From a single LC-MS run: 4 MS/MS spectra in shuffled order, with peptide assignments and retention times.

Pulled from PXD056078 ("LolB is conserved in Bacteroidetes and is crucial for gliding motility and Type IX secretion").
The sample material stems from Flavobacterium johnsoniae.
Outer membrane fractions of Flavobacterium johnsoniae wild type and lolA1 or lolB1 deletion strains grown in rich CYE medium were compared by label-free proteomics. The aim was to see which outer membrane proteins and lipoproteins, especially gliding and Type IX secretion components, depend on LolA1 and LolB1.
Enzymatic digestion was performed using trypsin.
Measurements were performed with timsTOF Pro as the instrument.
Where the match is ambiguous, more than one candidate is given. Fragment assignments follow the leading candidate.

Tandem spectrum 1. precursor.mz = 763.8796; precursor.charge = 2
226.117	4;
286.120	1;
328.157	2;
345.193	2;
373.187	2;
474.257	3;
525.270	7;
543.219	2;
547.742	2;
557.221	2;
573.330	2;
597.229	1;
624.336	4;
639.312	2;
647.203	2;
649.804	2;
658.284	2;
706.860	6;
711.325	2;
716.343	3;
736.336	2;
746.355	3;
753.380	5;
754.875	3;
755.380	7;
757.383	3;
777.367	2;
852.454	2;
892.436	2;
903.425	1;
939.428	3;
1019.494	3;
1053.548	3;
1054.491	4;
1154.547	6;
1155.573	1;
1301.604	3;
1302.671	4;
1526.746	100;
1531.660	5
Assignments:
ion	m/z
parent	1526.746
y4	525.270
y10	1154.547
y6	753.380
y5	624.336
b2	226.117
parent-H2O^2	754.875
b3	373.187
y7	852.454
a3	345.193
b6-NH3	658.284
b8	903.425
Sequence: PQFTNSVEVNYTK
Estimated probability: 99%
RT: 28.1 min

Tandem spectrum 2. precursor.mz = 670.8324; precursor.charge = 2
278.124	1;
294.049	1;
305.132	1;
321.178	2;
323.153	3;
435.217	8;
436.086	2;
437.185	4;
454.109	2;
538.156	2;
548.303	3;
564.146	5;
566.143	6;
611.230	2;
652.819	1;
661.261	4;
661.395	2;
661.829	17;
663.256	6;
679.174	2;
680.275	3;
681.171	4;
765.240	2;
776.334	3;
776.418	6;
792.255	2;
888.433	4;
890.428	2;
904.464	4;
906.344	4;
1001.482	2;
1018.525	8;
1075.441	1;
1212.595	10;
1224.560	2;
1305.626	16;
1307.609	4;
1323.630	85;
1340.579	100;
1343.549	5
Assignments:
ion	m/z
parent-H2O^2	661.829
y10	1212.595
y9	1018.525
y4	435.217
y7	776.418
b5-NH3	663.256
b3	437.185
b7-H2O	888.433
y8	904.464
y5	548.303
b5	680.275
b6-NH3	776.334
y3	321.178
y6	661.395
y9-NH3	1001.482
b2-H2O	305.132
Sequence: QH(+57.02)NQDLINSSK
Estimated probability: 90%
RT: 11.7 min

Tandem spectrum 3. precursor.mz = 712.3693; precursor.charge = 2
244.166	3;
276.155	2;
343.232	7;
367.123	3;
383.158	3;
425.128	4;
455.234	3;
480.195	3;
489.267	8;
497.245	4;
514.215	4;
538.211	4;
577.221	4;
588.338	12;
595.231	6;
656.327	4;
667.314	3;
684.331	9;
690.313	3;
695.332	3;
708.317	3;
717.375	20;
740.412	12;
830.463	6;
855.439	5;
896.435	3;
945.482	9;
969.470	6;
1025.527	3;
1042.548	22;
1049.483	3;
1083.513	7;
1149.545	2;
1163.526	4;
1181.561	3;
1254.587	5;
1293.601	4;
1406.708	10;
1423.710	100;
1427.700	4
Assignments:
ion	m/z
y6	740.412
b7	684.331
y9	1083.513
y3	343.232
y8	969.470
y7	855.439
y12-NH3	1293.601
b11-NH3	1163.526
y2	244.166
b7-NH3	667.314
Sequence: LGGLNNDPNWVPK
Estimated probability: 99%
RT: 34.5 min

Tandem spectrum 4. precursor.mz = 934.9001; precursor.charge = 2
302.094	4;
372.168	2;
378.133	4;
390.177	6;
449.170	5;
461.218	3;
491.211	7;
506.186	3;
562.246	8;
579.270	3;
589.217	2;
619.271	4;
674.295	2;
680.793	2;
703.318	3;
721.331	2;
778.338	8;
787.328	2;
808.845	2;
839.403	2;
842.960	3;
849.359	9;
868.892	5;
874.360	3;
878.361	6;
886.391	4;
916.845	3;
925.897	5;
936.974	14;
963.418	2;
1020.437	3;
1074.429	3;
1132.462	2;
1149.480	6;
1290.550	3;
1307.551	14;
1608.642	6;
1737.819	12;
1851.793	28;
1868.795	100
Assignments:
ion	m/z
parent	1868.795
b12	1307.551
b8	849.359
y7	778.338
b5	562.246
b4	491.211
y16^2	878.361
y15	1608.642
y10	1149.480
y3	390.177
parent-H2O^2	925.897
int FDDA	449.170
b6	619.271
y9	1020.437
y4	461.218
b10-NH3	1074.429
b9	963.418
y13-H2O^2	680.793
b15^2	808.845
y10-NH3	1132.462
y3-H2O	372.168
Sequence: IFDDAGTENQDTTAHSF
Estimated probability: 99%
RT: 30.4 min